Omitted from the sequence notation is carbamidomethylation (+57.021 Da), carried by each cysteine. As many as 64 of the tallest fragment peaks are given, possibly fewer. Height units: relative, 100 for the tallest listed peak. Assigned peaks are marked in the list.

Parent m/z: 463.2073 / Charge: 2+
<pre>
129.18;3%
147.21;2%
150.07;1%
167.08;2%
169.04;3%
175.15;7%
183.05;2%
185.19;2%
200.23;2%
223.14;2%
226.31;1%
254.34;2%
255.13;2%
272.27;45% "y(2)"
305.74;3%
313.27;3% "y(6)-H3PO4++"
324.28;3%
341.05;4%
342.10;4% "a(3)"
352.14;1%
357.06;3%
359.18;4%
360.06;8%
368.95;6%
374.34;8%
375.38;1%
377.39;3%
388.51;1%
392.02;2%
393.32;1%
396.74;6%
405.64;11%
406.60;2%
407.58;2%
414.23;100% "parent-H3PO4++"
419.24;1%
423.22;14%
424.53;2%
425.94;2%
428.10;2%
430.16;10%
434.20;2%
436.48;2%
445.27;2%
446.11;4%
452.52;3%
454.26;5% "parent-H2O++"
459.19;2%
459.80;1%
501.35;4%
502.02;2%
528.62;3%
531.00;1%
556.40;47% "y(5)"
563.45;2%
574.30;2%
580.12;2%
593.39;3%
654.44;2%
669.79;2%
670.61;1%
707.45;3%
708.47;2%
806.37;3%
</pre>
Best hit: MAS(ph)RAGPR (prob. 60%) or anything else (prob. 40%)
Measured neutral mass: 924.400 Da

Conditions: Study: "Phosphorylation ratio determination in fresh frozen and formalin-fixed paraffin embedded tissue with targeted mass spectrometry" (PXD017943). Taxon: Homo sapiens. The sample: material: fresh frozen brain tissue; clinical group: glioblastoma multiforme. The measurements were made on Orbitrap Fusion Lumos. Low-resolution MS/MS; allow 0.5 m/z on fragment masses.